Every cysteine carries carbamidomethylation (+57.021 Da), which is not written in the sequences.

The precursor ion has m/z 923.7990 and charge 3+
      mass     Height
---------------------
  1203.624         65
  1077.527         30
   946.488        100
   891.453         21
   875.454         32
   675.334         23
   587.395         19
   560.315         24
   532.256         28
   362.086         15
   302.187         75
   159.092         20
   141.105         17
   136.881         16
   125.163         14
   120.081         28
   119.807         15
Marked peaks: 560.32 = y(5) | 675.33 = y(6) | 875.45 = y(8) | 946.49 = y(9) | 1203.62 = y(12) | 891.45 = b(7) | 1077.53 = b(8) | 120.08 = imm(F) | 159.09 = imm(W)
Peptide matches:
1. ILREESYWFNEVGTVATVDQSGIR - strong, 90%
Modifications: none
Chemical formula: C123H189N33O40
Calculated monoisotopic mass: 2768.3770 Da
Intensity explained: 63%
Backbone bonds with an ion: 7 of 23
Protein match: Photosystem I reaction center subunit IV (psaE, A0T0F3)
Species: Phaeodactylum tricornutum
Observed mass: 2768.375 Da

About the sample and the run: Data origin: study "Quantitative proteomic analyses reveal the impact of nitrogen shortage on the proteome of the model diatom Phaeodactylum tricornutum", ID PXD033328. This sample is of Phaeodactylum tricornutum origin. The sample: strain: Pt1 CCMP2561; material: cells; time: 7 days. Digestion: trypsin. The instrument was Q Exactive HF, and the fragmentation method was HCD.